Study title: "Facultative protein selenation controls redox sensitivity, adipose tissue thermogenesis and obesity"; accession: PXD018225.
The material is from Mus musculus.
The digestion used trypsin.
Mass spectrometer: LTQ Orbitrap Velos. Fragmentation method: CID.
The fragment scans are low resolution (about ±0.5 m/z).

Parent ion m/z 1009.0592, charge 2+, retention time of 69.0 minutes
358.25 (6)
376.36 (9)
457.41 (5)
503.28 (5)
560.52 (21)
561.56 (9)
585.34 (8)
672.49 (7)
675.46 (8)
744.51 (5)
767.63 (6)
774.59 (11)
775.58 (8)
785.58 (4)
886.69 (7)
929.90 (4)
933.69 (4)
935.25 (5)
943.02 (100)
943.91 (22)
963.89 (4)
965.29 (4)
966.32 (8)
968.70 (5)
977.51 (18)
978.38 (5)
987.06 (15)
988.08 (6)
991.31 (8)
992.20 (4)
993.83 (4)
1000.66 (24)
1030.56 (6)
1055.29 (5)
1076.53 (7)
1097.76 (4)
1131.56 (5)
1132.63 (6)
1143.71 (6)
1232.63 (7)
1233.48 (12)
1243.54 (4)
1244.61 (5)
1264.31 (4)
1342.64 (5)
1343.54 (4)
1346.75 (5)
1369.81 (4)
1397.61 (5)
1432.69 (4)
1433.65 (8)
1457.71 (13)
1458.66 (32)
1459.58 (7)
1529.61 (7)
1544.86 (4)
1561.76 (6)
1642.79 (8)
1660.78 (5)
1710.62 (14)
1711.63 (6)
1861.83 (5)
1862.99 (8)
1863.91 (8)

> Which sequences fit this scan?
[TMT6plex]-QVQSLTC[Nethylmaleimide]EVDALK[TMT6plex]
Estimated confidence: 99%

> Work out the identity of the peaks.
376.36: y1, 560.52: y3, 675.46: y4, 774.59: y5, 1131.56: y7, 1232.63: y8, 1432.69: y10, 457.41: b2, 585.34: b3, 672.49: b4, 785.58: b5, 886.69: b6, 1342.64: b9, 1457.71: b10, 1642.79: y12-NH3, 767.63: b5-H2O, 1097.76: b7-NH3, 561.56: y3 iso1, 1343.54: b9 iso1

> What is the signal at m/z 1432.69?
m/z 1432.69 is identified as y10, representing the last 10 residues (SLTCEVDALK), charge 1+.

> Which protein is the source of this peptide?
Vimentin (Vim, P20152), residues 322 to 334.